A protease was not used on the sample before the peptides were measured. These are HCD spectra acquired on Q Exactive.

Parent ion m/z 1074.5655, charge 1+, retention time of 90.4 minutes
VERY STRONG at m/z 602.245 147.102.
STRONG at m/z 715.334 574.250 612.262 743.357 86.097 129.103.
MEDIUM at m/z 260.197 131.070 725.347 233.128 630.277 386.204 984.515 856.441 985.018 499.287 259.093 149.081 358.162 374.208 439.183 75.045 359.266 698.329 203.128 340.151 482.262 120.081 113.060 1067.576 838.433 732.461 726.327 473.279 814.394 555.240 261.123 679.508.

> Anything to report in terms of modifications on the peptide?
The answer is no.

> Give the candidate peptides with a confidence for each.
1. EEVSQGLLSL: almost certain, 98%

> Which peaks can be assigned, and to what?
259.093,b2 +EE
358.162,b3 +V
630.277,b6 +SQG
743.357,b7 +L
856.441,b8 +L
555.240,b5-H2O
612.262,b6-H2O
725.347,b7-H2O
726.327,b7-NH3
838.433,b8-H2O
386.204,internal SQGL
86.097,immonium L/I

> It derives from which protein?
Kinetochore protein Spc24 (SPC24, Q8NBT2), residues 8 to 17.

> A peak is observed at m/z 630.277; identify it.
The ion observed at m/z 630.277 is b6. It represents the first 6 residues (EEVSQG), charge 1+.

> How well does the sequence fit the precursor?
The computed m/z is 1074.5677; the error is therefore -2.1 ppm.